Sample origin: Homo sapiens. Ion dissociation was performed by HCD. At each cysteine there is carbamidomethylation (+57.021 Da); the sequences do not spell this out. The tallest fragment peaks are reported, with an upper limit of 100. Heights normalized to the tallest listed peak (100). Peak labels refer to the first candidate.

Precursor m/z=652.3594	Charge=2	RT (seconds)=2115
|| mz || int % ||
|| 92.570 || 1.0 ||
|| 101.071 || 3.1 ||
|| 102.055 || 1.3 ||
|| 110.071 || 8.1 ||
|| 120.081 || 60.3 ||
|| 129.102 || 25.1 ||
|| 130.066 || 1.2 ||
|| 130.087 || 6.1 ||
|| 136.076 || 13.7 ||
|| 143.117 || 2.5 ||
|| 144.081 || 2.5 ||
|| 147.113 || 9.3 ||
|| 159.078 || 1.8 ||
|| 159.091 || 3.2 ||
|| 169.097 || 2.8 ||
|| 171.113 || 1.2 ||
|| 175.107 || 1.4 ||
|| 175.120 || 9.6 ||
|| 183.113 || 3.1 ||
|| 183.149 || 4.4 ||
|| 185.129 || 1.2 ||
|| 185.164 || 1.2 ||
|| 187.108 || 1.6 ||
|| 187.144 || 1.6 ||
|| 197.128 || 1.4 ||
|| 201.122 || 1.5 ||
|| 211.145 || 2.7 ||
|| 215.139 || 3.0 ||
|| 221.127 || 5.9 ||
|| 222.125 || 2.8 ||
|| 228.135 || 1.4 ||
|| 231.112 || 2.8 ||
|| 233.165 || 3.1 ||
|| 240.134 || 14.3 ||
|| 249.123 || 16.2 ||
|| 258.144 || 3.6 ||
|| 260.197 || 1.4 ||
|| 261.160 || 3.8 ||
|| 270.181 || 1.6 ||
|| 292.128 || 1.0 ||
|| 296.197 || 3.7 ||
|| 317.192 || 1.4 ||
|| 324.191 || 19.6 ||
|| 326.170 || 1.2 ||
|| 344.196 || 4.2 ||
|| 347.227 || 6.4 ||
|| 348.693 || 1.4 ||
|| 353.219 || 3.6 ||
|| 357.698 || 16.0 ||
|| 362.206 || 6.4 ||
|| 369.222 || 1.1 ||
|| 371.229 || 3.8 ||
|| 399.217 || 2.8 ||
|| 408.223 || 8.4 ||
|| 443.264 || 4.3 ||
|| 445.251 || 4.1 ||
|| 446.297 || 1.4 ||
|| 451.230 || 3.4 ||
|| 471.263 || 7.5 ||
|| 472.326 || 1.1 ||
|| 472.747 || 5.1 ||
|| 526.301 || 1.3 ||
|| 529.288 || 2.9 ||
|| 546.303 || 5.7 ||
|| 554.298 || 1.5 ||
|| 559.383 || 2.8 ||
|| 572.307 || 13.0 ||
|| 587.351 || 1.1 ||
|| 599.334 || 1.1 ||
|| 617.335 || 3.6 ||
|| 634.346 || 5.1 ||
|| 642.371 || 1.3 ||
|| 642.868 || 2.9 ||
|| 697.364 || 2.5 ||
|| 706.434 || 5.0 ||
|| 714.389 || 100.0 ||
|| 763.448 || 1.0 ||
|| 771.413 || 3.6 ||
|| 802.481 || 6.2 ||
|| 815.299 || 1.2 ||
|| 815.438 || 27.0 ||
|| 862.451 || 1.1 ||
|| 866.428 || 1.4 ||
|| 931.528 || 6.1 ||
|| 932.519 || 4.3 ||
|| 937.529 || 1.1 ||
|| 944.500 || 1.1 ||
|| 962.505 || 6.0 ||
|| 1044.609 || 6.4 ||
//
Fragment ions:
mz,ion
175.120,y1 +R
317.192,y3 +AA
445.251,y4 +Q
546.303,y5 +T
617.335,y6 +A
714.389,y7 +P
357.698,y7^2+
815.438,y8 +T
408.223,y8^2+
962.505,y9 +F
228.135,b2 +QV
697.364,y7-17
348.693,y7-18^2+
399.217,y8-18^2+
944.500,y9-18
472.747,y9-18^2+
529.288,y10-18^2+
324.191,b3-17
471.263,b4-17
572.307,b5-17
101.071,a1
169.097,int(PA)
221.127,int(FT-28)
231.112,int(FT-18)
233.165,int(LF-28)
249.123,int(FT)
261.160,int(LF)
344.196,int(LFT-18)
362.206,int(LFT)
120.081,Imm-F
Best hit: QVLFTPATQAAR via the M+1 peak - probable, 90%
Theoretical neutral mass: 1301.7092 Da
Intensity explained: 62%
Cleavages seen: 9 of 11
Precursor neutral mass: 1302.704 Da (M+1 peak)
Residues whose order the peaks leave open: Q1-V2
Probably co-isolated: EKLEGWLVSIK (2+), giving y1 147.113, b2 258.144, y2 260.197, y3 347.227, b3 371.229, y4 446.297, y5 559.383, y7 802.481, y8 931.528, y9 1044.609